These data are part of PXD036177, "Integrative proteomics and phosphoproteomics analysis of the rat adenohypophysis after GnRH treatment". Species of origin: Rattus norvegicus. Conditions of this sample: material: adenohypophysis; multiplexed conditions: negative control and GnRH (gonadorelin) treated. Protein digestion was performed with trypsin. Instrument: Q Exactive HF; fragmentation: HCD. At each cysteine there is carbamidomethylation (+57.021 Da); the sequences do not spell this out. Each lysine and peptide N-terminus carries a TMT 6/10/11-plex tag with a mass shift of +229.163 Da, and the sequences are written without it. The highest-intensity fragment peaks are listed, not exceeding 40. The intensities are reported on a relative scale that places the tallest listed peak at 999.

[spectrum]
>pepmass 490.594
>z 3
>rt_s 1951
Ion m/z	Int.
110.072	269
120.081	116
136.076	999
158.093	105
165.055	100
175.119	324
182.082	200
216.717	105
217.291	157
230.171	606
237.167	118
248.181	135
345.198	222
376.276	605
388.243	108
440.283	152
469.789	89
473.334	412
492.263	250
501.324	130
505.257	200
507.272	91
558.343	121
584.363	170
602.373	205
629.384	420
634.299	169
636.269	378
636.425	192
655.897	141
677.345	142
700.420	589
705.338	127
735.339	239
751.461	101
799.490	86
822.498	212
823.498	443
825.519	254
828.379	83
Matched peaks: 175.12 is y1 | 505.26 is y4 | 634.30 is y5 | 705.34 is y6 | 388.24 is b2 | 501.32 is b3 | 602.37 is b4 | 158.09 is y1-NH3 | 584.36 is b4-H2O | 473.33 is a3 | 136.08 is imm Y | 230.17 is intact tag
Sequence: ASLTYAEAQMR, 99%
Modifications: only the fixed ones
Species: Rattus norvegicus
Residues the ladder does not order: A1-S2, A8-M10